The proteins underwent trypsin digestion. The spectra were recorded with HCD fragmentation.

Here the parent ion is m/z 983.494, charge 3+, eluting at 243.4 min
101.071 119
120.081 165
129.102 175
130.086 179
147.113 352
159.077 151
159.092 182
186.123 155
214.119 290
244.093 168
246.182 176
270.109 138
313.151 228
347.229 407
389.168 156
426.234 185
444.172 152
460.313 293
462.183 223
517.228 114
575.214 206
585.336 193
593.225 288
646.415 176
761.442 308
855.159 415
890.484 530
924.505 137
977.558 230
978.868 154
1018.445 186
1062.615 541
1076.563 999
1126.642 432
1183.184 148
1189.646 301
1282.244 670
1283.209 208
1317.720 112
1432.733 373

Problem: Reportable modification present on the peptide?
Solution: None.

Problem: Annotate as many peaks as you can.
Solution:
101.071 imm(Q)
129.102 y1-H2O
130.086 y1-NH3
147.113 y1
159.077 b2
159.092 imm(W)
186.123 internal VN-CO
214.119 internal VN
244.093 internal DQ
246.182 y2
313.151 internal PSQ
347.229 y3
426.234 internal PSQI
444.172 b5-H2O
460.313 y4
462.183 b5
575.214 b6-H2O
593.225 b6
646.415 y6
761.442 y7
890.484 y8
1018.445 b10
1076.563 y9
1189.646 y10
1432.733 y12

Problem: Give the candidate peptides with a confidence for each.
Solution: ASSTDMPSQISVVNVDQLWEDSVLTVK, firm

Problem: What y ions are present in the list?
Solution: y1, y2, y3, y4, y6, y7, y8, y9, y10 and y12.